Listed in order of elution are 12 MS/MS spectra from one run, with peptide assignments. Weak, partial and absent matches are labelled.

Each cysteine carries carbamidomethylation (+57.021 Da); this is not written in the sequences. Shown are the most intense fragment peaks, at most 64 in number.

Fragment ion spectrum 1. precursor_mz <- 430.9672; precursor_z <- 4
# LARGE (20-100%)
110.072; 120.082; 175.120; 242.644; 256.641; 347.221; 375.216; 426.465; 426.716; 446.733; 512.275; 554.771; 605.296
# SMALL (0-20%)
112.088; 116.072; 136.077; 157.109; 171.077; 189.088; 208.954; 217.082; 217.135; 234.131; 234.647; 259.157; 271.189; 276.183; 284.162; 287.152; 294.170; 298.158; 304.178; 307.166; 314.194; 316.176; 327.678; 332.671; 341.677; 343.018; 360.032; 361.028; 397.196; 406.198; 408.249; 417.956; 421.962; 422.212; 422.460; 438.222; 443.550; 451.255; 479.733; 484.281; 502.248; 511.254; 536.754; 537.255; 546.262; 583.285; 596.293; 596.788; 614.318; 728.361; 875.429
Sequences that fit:
* RFAHTSEFNYHRR (prob. 99%)
Monoisotopic mass: 1719.8342 Da
Precursor error: +3.2 ppm
Precursor neutral mass: 1719.840 Da
Peaks accounted for:
- 110.072: immonium H
- 375.216: b3
- 426.716: p-H2O(4+) M+1
- 347.221: a3
- 175.120: y1
- 554.771: y8(2+)
- 426.465: p-H2O(4+)
- 446.733: y6(2+)
- 512.275: b4
- 605.296: y9(2+)
- 256.641: b4(2+)
- 120.082: immonium F
- 136.077: immonium Y
- 304.178: b2
- 451.255: y3-NH3
- 484.281: a4
- 406.198: b7-H2O(2+)
- 511.254: y7(2+)
- 614.318: y4-NH3
- 341.677: b6-H2O(2+)
- 112.088: immonium R-NH3
- 157.109: y1-H2O
- 276.183: a2
- 537.255: b9-H2O(2+) M+1
- 536.754: b9-H2O(2+)
- 171.077: internal TS-H2O
- 728.361: y5-NH3
- 546.262: y8-NH3(2+)
- 189.088: internal TS
- 307.166: b5(2+)
- 314.194: y2-NH3
- 217.082: internal SE
- 234.647: y3(2+)
- 316.176: y4(2+)
- 875.429: y6-NH3
- 596.293: b5-NH3
- 298.158: y6(3+)
- 479.733: b8-H2O(2+)
- 438.222: y6-NH3(2+)
- 287.152: b2-NH3
- 502.248: y7-H2O(2+)
- 294.170: internal HR

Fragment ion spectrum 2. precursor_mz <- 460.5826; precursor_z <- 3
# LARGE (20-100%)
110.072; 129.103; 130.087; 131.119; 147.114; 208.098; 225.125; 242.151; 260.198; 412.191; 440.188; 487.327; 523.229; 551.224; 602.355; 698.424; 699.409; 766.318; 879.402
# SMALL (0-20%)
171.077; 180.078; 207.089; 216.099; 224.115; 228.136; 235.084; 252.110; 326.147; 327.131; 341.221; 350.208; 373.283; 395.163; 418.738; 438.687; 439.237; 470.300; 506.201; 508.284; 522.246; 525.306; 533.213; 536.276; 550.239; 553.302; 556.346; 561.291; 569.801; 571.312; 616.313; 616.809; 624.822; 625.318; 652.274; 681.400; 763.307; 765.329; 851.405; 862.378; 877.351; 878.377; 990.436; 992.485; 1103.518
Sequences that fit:
* LQSTNHPN[Deamidated]NLLK (prob. 98%)
Monoisotopic mass: 1378.7205 Da
Precursor error: +4.0 ppm
Precursor neutral mass: 1378.726 Da
Peaks accounted for:
- 699.409: y6
- 147.114: y1
- 110.072: immonium H
- 130.087: y1-NH3
- 487.327: y4
- 129.103: y1-H2O
- 225.125: b2-NH3
- 242.151: b2
- 260.198: y2
- 440.188: internal STNH
- 602.355: y5
- 569.801: y10(2+)
- 327.131: internal PN[Deamidated]N
- 625.318: y11-NH3(2+)
- 990.436: b9-NH3
- 553.302: internal PN[Deamidated]NLL
- 252.110: internal NH
- 224.115: internal NH-CO
- 350.208: y6(2+)
- 373.283: y3
- 1103.518: b10-NH3
- 624.822: y11-H2O(2+)
- 228.136: internal NL
- 418.738: y7(2+)
- 341.221: internal NLL
- 561.291: y10-NH3(2+)
- 470.300: y4-NH3
- 216.099: internal QS

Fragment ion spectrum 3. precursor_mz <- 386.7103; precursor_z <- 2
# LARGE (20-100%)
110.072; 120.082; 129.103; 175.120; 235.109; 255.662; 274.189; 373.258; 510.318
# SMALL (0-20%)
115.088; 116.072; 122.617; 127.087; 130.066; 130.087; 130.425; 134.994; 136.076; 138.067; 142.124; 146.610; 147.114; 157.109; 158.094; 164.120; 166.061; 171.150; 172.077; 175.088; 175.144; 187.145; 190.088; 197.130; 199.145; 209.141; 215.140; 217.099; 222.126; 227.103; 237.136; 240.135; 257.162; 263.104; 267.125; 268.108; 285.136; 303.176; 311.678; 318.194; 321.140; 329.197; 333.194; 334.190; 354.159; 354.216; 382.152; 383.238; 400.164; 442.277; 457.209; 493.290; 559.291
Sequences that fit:
* DFHVVR (prob. 98%)
Monoisotopic mass: 771.4028 Da
Precursor error: +4.2 ppm
Precursor neutral mass: 771.406 Da
Peaks accounted for:
- 373.258: y3
- 255.662: y4(2+)
- 510.318: y4
- 110.072: immonium H
- 175.120: y1
- 235.109: a2
- 274.189: y2
- 120.082: immonium F
- 237.136: internal HV
- 209.141: internal HV-CO
- 382.152: b3-H2O
- 285.136: internal FH
- 400.164: b3
- 329.197: y5(2+)
- 158.094: y1-NH3
- 257.162: y2-NH3
- 171.150: internal VV-CO
- 493.290: y4-NH3
- 199.145: internal VV
- 263.104: b2
- 157.109: y1-H2O

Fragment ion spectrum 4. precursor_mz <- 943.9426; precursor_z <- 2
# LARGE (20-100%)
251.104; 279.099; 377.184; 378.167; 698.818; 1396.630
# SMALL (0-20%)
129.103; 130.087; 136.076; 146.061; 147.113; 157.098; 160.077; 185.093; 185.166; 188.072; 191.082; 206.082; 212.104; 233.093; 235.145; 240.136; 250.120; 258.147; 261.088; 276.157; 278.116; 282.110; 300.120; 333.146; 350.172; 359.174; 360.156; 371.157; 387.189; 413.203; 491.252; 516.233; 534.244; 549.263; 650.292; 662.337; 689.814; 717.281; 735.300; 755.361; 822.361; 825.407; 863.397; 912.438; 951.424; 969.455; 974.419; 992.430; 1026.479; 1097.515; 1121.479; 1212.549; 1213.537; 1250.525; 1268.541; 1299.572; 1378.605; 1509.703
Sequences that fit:
* N[Deamidated]YVLPSDAGGSYKEEEK (prob. 99%)
Monoisotopic mass: 1885.8582 Da
Precursor error: +6.6 ppm
Precursor neutral mass: 1885.871 Da
Peaks accounted for:
- 279.099: b2
- 251.104: a2
- 1396.630: y13
- 378.167: b3
- 698.818: y13(2+)
- 1026.479: y9
- 1097.515: y10
- 136.076: immonium Y
- 300.120: internal PSD
- 755.361: y14(2+)
- 1378.605: y13-H2O
- 258.147: y2-H2O
- 129.103: y1-H2O
- 1299.572: y12
- 969.455: y8
- 360.156: b3-H2O
- 1212.549: y11
- 387.189: y3-H2O
- 276.157: y2
- 1509.703: y14
- 689.814: y13-H2O(2+)
- 282.110: internal PSD-H2O
- 371.157: internal PSDA
- 662.337: y5
- 147.113: y1
- 650.292: y12(2+)
- 516.233: y4-H2O
- 534.244: y4
- 350.172: a3
- 825.407: y6
- 185.093: internal PS
- 549.263: y10(2+)
- 912.438: y7
- 261.088: b2-H2O
- 491.252: b4
- 157.098: internal PS-CO
- 413.203: internal LPSD
- 130.087: y1-NH3

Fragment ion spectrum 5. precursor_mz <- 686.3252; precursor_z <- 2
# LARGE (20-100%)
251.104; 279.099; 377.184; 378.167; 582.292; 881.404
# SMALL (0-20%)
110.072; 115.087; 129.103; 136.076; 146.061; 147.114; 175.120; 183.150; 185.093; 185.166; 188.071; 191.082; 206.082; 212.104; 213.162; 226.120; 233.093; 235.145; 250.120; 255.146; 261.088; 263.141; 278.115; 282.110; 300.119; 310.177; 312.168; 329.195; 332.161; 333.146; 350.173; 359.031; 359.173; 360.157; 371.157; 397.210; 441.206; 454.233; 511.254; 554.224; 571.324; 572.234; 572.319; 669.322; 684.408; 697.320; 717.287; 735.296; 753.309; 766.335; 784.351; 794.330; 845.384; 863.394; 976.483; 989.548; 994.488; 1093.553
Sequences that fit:
* N[Deamidated]YVLPSDAGGSYK (prob. 98%)
Monoisotopic mass: 1370.6354 Da
Precursor error: +0.3 ppm
Precursor neutral mass: 1370.636 Da
Peaks accounted for:
- 279.099: b2
- 251.104: a2
- 881.404: y9
- 378.167: b3
- 582.292: y6
- 994.488: y10
- 136.076: immonium Y
- 441.206: y9(2+)
- 784.351: y8
- 863.394: y9-H2O
- 511.254: y5
- 697.320: y7
- 1093.553: y11
- 129.103: y1-H2O
- 360.157: b3-H2O
- 300.119: internal PSD
- 185.166: internal VL-CO
- 454.233: y4
- 397.210: y3
- 261.088: b2-H2O
- 235.145: internal YV-CO
- 350.173: a3
- 310.177: y2
- 147.114: y1
- 282.110: internal PSD-H2O
- 371.157: internal PSDA
- 766.335: y8-H2O
- 185.093: internal PS
- 263.141: internal YV
- 976.483: y10-H2O
- 213.162: internal VL

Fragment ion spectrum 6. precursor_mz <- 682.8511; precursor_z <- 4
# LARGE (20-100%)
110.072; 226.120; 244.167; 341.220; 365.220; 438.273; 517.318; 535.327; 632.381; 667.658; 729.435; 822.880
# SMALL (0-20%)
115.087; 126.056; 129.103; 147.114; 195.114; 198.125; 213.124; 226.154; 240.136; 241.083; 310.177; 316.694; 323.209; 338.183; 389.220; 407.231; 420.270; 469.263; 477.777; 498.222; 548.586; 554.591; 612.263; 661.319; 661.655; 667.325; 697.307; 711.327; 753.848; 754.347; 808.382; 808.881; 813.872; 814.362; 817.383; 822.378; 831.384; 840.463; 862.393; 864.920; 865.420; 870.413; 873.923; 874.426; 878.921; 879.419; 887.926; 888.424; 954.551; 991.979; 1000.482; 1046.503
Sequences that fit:
* EEEKNVASDANHSLHLPQPPPPPPK (prob. 90%)
Monoisotopic mass: 2727.3616 Da
Precursor error: +5.0 ppm
Precursor neutral mass: 2727.375 Da
Peaks accounted for:
- 535.327: y5
- 729.435: y7
- 341.220: y3
- 226.120: internal PQ
- 438.273: y4
- 667.658: b18(3+) M+1
- 632.381: y6
- 365.220: y7(2+)
- 244.167: y2
- 822.880: b15-H2O(2+) M+1
- 110.072: immonium H
- 667.325: b18(3+)
- 822.378: b15-H2O(2+)
- 879.419: b16-NH3(2+)
- 129.103: y1-H2O
- 323.209: y3-H2O
- 831.384: b15(2+)
- 888.424: b16(2+) M+1
- 198.125: internal PQ-CO
- 878.921: b16-H2O(2+)
- 887.926: b16(2+)
- 195.114: internal PP
- 954.551: y9
- 316.694: y6(2+)
- 241.083: b2-H2O
- 1000.482: b18(2+)
- 612.263: b5-H2O
- 754.347: b14-NH3(2+)
- 554.591: b15(3+)
- 697.307: b13-H2O(2+)
- 840.463: y8-NH3
- 469.263: y9-NH3(2+)
- 477.777: y9(2+)
- 338.183: internal HSL
- 753.848: b14-H2O(2+)
- 498.222: b4-H2O
- 389.220: internal PPPP
- 147.114: y1

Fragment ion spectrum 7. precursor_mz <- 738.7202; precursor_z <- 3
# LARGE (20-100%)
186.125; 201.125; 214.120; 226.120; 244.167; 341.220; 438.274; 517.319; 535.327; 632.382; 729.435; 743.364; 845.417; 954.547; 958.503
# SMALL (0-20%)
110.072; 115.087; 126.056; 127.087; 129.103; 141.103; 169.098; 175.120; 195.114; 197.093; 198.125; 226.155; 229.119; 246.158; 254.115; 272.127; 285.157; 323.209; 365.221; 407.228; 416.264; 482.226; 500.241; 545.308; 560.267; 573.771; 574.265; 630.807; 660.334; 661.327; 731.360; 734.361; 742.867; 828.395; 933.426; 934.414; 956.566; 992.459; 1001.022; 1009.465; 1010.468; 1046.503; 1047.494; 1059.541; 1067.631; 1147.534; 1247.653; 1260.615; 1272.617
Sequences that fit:
* NVASDAN[Deamidated]HSLHLPQPPPPPPK (prob. 99%)
Monoisotopic mass: 2213.1229 Da
Precursor error: +7.2 ppm
Precursor neutral mass: 2213.139 Da
Peaks accounted for:
- 535.327: y5
- 186.125: a2
- 729.435: y7
- 341.220: y3
- 438.274: y4
- 201.125: internal SL
- 226.120: internal PQ
- 214.120: b2
- 954.547: y9
- 743.364: b14(2+)
- 244.167: y2
- 632.382: y6
- 110.072: immonium H
- 574.265: b11(2+)
- 323.209: y3-H2O
- 1001.022: y19(2+)
- 365.221: y7(2+)
- 1260.615: b12
- 129.103: y1-H2O
- 195.114: internal PP
- 285.157: b3
- 226.155: y2-H2O
- 198.125: internal PQ-CO
- 1010.468: b10
- 1067.631: y10
- 992.459: b10-H2O
- 197.093: b2-NH3
- 734.361: b14-H2O(2+)
- 630.807: b12(2+)

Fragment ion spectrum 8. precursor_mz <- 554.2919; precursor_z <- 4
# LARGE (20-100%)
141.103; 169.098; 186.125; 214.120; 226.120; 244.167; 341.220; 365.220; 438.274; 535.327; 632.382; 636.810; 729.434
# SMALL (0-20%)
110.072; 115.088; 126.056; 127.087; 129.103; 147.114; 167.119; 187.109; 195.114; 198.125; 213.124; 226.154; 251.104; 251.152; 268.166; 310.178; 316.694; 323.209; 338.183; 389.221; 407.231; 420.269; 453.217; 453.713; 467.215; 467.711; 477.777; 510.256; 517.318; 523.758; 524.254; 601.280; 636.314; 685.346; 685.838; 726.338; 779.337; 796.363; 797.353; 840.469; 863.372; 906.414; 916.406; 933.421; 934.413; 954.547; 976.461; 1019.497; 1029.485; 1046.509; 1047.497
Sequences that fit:
* NVASDAN[Deamidated]HSLHLPQPPPPPPK (prob. 90%)
* NVASDANHSLHLPQPPPPPPK with an M+1 precursor (prob. 5%)
Either deamidation, or the instrument picked a heavier isotope.
Monoisotopic mass: 2213.1229 Da
Precursor error: +7.0 ppm
Precursor neutral mass: 2213.138 Da
Peaks accounted for under the best match:
- 186.125: a2
- 535.327: y5
- 341.220: y3
- 729.434: y7
- 438.274: y4
- 226.120: internal PQ
- 244.167: y2
- 365.220: y7(2+)
- 632.382: y6
- 214.120: b2
- 110.072: immonium H
- 323.209: y3-H2O
- 954.547: y9
- 198.125: internal PQ-CO
- 316.694: y6(2+)
- 195.114: internal PP
- 129.103: y1-H2O
- 147.114: y1
- 389.221: internal PPPP
- 840.469: y8-NH3
- 477.777: y9(2+)
- 251.152: internal LH
- 167.119: internal PP-CO
- 338.183: internal HSL
- 268.166: y5(2+)

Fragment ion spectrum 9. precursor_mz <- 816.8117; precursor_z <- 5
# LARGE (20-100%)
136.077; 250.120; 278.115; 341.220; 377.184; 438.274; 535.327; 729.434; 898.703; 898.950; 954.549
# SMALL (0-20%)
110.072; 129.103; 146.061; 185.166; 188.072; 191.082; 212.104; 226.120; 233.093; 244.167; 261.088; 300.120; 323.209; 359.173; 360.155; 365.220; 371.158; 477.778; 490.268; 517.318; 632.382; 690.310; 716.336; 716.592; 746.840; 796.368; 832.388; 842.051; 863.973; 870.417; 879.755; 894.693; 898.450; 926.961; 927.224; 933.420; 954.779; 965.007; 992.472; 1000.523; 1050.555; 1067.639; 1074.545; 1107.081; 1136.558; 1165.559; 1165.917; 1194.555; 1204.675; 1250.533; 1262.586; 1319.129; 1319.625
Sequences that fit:
* NYVLPSDAGGSYKEEEKNVASDANHSLHLPQPPPPPPK (prob. 90%)
Monoisotopic mass: 4079.0025 Da
Precursor error: +4.8 ppm
Precursor neutral mass: 4079.022 Da
Peaks accounted for:
- 377.184: b3
- 250.120: a2
- 729.434: y7
- 535.327: y5
- 278.115: b2
- 954.549: y9
- 136.077: immonium Y
- 341.220: y3
- 438.274: y4
- 226.120: internal PQ
- 300.120: internal PSD
- 360.155: b3-NH3
- 632.382: y6
- 1000.523: y19(2+)
- 359.173: b3-H2O
- 261.088: b2-NH3
- 244.167: y2
- 365.220: y7(2+)
- 323.209: y3-H2O
- 129.103: y1-H2O
- 477.778: y9(2+)
- 371.158: internal PSDA
- 1067.639: y10
- 110.072: immonium H
- 965.007: y18(2+)
- 863.973: y16(2+)
- 1107.081: y21(2+)
- 490.268: b4

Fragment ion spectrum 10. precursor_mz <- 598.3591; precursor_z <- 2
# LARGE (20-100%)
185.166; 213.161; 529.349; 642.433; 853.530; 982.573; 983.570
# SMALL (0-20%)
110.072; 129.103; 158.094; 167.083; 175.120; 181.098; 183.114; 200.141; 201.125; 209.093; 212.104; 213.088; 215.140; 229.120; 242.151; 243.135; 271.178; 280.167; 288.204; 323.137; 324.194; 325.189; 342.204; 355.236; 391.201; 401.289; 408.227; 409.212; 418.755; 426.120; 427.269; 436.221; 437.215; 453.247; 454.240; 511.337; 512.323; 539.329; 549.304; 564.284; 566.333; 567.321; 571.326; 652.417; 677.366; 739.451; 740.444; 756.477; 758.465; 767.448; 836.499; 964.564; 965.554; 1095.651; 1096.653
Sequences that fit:
* VLEPNIQLIR with an M+1 precursor (prob. 90%)
Monoisotopic mass: 1193.7132 Da
Precursor neutral mass: 1194.704 Da (M+1 peak)
Peaks accounted for:
- 185.166: a2
- 853.530: y7
- 213.161: b2
- 529.349: y4
- 642.433: y5
- 983.570: y8 M+1
- 982.573: y8
- 401.289: y3
- 175.120: y1
- 212.104: internal PN
- 756.477: y6
- 427.269: y7(2+)
- 288.204: y2
- 512.323: y4-NH3
- 965.554: y8-NH3
- 243.135: internal LE
- 325.189: internal PNI
- 964.564: y8-H2O
- 511.337: y4-H2O
- 342.204: b3
- 739.451: y6-NH3
- 215.140: internal LE-CO
- 453.247: internal PNIQ
- 836.499: y7-NH3
- 242.151: internal IQ
- 566.333: internal PNIQL
- 355.236: internal IQL
- 1096.653: y9 M+1
- 271.178: y2-NH3
- 539.329: y9-H2O(2+)
- 418.755: y7-NH3(2+)
- 1095.651: y9
- 324.194: b3-H2O
- 158.094: y1-NH3

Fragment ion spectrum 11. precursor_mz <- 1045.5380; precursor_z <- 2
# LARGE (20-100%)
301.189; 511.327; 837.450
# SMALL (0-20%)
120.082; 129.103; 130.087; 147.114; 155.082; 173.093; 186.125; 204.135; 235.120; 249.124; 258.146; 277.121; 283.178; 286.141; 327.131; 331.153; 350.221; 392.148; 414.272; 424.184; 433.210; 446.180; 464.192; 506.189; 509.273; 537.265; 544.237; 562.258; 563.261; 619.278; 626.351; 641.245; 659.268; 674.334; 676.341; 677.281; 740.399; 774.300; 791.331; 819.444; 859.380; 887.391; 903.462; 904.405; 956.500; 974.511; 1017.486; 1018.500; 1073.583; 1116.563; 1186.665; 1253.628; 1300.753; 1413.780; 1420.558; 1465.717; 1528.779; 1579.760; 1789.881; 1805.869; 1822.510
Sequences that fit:
* DGIFEN[Deamidated]NIIVHPNDPLPGK (prob. 99%)
Monoisotopic mass: 2089.0480 Da
Precursor error: +6.4 ppm
Precursor neutral mass: 2089.061 Da
Peaks accounted for:
- 301.189: y3
- 511.327: y5
- 837.450: y8
- 204.135: y2
- 974.511: y9
- 327.131: internal PND
- 1186.665: y11
- 286.141: b3
- 129.103: y1-H2O
- 1073.583: y10
- 956.500: y9-H2O
- 147.114: y1
- 904.405: b8
- 120.082: immonium F
- 283.178: y3-H2O
- 1579.760: b14
- 464.192: internal HPND
- 1253.628: b11
- 277.121: internal FE
- 130.087: y1-NH3
- 186.125: y2-H2O
- 392.148: internal FEN[Deamidated]
- 774.300: b7-NH3
- 258.146: a3
- 887.391: b8-NH3
- 350.221: internal IVH
- 740.399: y7
- 1789.881: b16
- 424.184: internal PNDP
- 1413.780: y13
- 433.210: b4
- 235.120: internal HP
- 1017.486: b9
- 562.258: b5
- 506.189: internal FEN[Deamidated]N
- 249.124: internal FE-CO
- 1116.563: b10
- 155.082: internal PG
- 677.281: b6
- 819.444: y8-H2O
- 659.268: b6-H2O
- 791.331: b7
- 414.272: y4
- 626.351: y6
- 544.237: b5-H2O

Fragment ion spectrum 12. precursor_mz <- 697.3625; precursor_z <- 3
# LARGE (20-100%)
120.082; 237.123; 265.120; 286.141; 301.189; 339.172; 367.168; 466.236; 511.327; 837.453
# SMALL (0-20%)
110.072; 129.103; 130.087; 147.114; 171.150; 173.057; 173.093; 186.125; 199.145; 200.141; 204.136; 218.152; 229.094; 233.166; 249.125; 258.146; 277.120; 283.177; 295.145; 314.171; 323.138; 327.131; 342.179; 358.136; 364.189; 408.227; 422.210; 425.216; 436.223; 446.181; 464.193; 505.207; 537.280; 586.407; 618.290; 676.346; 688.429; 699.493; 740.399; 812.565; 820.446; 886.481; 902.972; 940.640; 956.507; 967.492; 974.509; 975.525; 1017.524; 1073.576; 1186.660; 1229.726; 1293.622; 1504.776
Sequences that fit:
* DGIFEN[Deamidated]NIIVHPNDPLPGK (prob. 50%)
* DGIFENN[Deamidated]IIVHPNDPLPGK (prob. 45%)
The site of the modification is ambiguous.
Precursor neutral mass: 2089.066 Da
Peaks accounted for under the best match:
- 301.189: y3
- 511.327: y5
- 120.082: immonium F
- 837.453: y8
- 286.141: b3
- 258.146: a3
- 147.114: y1
- 204.136: y2
- 249.125: internal FE-CO
- 129.103: y1-H2O
- 464.193: internal HPND
- 1186.660: y11
- 277.120: internal FE
- 1073.576: y10
- 974.509: y9
- 327.131: internal PND
- 130.087: y1-NH3
- 283.177: y3-H2O
- 956.507: y9-H2O
- 110.072: immonium H
- 186.125: y2-H2O
- 173.057: b2
- 902.972: y16(2+)
- 740.399: y7

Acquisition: Species of origin: Homo sapiens. Digestion was done with trypsin. Fragmentation was done with HCD.